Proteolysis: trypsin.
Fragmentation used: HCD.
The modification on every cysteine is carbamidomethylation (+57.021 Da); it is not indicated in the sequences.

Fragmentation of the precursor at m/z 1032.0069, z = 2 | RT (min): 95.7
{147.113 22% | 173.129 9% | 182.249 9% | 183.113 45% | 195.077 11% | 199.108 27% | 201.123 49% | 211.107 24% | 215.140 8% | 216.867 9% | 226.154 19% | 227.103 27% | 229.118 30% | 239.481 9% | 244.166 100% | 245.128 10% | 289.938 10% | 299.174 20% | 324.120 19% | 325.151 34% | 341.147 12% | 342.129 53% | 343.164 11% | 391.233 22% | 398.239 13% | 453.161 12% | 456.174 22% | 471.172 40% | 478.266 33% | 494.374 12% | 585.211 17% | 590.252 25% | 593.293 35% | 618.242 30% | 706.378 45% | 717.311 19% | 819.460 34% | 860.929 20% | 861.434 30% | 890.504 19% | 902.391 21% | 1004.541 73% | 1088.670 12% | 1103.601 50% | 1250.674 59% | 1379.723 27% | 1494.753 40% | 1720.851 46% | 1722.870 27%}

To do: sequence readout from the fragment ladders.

The precursor m/z of 1032.0069 at charge 2+ translates to a neutral mass of 2061.999 Da.

From a start of water plus a proton (19.018), the y ions read from the C-terminal end:
y1 147.113: +128.095 = K
y2 244.166: +97.053 = P
y3 391.233: +147.067 = F
y4 478.266: +87.033 = S
y5 593.293: +115.027 = D
y6 706.378: +113.085 = L/I
y7 819.460: +113.082 = L/I
y8 890.504: +71.044 = A
y9 1004.541: +114.037 = N
y10 1103.601: +99.060 = V
y11 1250.674: +147.073 = F
y12 1379.723: +129.049 = E
y13 1494.753: +115.030 = D
y15 1720.851: +226.098 = possibly E + P
Remaining mass between the last y ion and MH+: 342.16 = an unread stretch

Series: b; read from: N-terminus; start: a proton (1.007):
b2 229.118: +228.111 = possibly D + L/I, or E + V, or M + P
b3 343.164: +114.046 = N

Sequence with mass gaps: <gap 228.111>N<gap 226.098>DEFVNALLDSFPK. Leu and Ile weigh the same, so both are written L.

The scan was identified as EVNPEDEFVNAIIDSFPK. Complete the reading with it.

228.111: EV, 228.111 by calculation
226.098: PE, 226.095 by calculation
Whole peptide: calculated 2061.990 Da, measured 2061.999.

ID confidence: 99%
Fragment assignments: 147.11 = y1 | 199.11 = int(PE-CO) | 201.12 = a2 | 211.11 = b2-H2O | 226.15 = y2-H2O | 227.10 = int(PE) | 229.12 = b2 | 244.17 = y2 | 245.13 = int(FP) | 299.17 = int(NAI) | 324.12 = int(PED-H2O) | 325.15 = b3-H2O | 341.15 = int(NPE) | 342.13 = int(PED) | 343.16 = b3 | 391.23 = y3 | 398.24 = int(VNAI) | 456.17 = int(NPED) | 471.17 = int(PEDE) | 478.27 = y4 | 593.29 = y5 | 618.24 = int(PEDEF) | 706.38 = y6 | 717.31 = int(PEDEFV) | 819.46 = y7 | 860.93 = y15²⁺ | 861.43 = y15²⁺+i | 890.50 = y8 | 1004.54 = y9 | 1103.60 = y10 | 1250.67 = y11 | 1379.72 = y12 | 1494.75 = y13 | 1720.85 = y15